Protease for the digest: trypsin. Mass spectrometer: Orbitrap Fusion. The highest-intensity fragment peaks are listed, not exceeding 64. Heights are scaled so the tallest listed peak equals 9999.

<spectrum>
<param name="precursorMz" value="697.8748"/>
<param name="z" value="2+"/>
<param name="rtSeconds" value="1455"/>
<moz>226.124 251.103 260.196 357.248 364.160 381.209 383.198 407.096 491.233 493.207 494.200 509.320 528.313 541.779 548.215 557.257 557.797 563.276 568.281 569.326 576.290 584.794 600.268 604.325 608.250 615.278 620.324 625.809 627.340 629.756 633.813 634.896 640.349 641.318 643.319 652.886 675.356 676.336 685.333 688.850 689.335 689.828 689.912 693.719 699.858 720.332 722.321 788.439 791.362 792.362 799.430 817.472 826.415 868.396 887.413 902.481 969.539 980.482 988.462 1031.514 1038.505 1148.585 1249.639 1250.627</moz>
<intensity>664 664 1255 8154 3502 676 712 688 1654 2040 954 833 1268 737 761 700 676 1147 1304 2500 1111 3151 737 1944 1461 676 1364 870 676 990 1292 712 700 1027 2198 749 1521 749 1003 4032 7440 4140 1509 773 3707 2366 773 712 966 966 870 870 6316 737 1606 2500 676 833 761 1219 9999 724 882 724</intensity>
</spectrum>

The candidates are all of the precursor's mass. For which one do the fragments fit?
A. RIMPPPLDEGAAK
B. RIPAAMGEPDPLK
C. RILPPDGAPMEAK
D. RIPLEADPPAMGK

RIPAAMGEPDPLK (B).

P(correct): 99%
Peak labels:
mz,ion
260.196,y2
357.248,y3
569.326,y5
563.276,y11++
509.320,b5
640.349,b6
826.415,b8
1038.505,b10
568.281,b11++